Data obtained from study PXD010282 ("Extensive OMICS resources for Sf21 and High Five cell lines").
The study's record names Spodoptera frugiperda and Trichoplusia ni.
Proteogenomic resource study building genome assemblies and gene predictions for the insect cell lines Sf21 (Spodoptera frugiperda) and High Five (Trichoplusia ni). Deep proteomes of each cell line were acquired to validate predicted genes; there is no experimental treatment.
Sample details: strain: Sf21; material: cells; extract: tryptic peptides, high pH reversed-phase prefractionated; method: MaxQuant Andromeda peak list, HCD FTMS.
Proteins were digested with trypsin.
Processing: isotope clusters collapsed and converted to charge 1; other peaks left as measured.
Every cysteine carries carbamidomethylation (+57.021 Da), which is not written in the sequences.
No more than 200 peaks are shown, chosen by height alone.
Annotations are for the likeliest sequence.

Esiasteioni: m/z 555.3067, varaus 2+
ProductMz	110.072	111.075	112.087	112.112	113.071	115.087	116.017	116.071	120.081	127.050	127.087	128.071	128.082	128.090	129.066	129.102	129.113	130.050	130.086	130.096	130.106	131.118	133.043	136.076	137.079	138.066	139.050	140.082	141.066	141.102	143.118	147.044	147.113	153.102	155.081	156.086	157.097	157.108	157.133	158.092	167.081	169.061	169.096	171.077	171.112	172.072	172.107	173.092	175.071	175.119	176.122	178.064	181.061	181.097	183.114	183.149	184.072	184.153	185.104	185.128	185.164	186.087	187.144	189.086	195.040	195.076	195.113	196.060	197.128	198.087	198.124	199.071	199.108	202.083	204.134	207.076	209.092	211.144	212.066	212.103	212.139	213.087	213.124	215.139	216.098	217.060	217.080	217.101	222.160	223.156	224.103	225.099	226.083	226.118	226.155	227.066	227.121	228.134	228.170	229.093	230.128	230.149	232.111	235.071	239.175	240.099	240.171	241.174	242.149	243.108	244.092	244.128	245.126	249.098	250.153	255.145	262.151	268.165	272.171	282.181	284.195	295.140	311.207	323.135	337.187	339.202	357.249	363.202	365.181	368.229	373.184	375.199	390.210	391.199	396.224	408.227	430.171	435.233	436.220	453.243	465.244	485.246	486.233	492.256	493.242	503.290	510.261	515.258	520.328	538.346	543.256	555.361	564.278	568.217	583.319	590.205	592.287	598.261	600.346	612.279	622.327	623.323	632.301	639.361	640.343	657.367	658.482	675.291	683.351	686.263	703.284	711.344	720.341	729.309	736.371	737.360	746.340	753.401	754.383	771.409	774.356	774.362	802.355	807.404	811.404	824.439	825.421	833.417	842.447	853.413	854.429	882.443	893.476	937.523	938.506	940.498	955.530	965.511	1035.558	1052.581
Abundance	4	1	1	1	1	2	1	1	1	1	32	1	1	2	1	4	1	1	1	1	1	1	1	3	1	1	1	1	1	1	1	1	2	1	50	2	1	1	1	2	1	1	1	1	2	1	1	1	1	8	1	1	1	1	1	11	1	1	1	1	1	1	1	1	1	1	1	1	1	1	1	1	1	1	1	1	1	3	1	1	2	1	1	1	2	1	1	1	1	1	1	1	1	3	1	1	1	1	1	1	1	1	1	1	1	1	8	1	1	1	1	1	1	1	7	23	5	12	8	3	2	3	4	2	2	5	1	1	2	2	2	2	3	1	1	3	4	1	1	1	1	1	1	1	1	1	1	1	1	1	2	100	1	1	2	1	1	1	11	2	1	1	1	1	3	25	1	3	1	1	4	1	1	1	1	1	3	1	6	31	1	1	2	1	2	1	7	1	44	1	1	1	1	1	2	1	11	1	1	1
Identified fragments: y1 +R (175.119) | y2 +S (262.151) | y3 +Q (390.210) | y4 +L (503.290) | y5 +P (600.346) | y6 +G (657.367) | y7 +N (771.409) | y8 +A (842.447) | y9 +I (955.530) | y10 +P (1052.581) | b2 +GP (155.081) | b3 +I (268.165) | b4 +A (339.202) | b5 +N (453.243) | b6 +G (510.261) | y1-H2O (157.108) | y1-NH3 (158.092) | y2-NH3 (245.126) | y3-NH3 (373.184) | y5-NH3 (583.319) | y6-H2O (639.361) | y6-NH3 (640.343) | y7-H2O (753.401) | y7-NH3 (754.383) | y8-H2O (824.439) | y8-NH3 (825.421) | y9-H2O (937.523) | y9-NH3 (938.506) | y10-NH3 (1035.558) | b3-H2O (250.153) | b5-H2O (435.233) | b5-NH3 (436.220) | b6-H2O (492.256) | b6-NH3 (493.242) | a2 (127.087) | a3 (240.171) | a4 (311.207) | int IA-CO (157.133) | int NG (172.072) | int PI-CO (183.149) | int IA (185.128) | int AN (186.087) | int QS-H2O (198.087) | int PI (211.144) | int QS (216.098) | int LQ (242.149) | int ANG (243.108) | int PIA (282.181) | int PIAN (396.224) | imm R-NH3 (112.087) | imm R (129.113) | a2 13C (128.090) | b2 13C (156.086) | y1 13C (176.122) | int PI-CO 13C (184.153) | int QS 13C (217.101) | a3 13C (241.174)
Candidates:
1) GPIANGPLQSR, firm, 99%
Mods: none
Molecular formula: C47H80N16O15
Precursor error: -0.1 ppm
Explained intensity: 57%
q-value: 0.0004
Residues the ladder does not order: none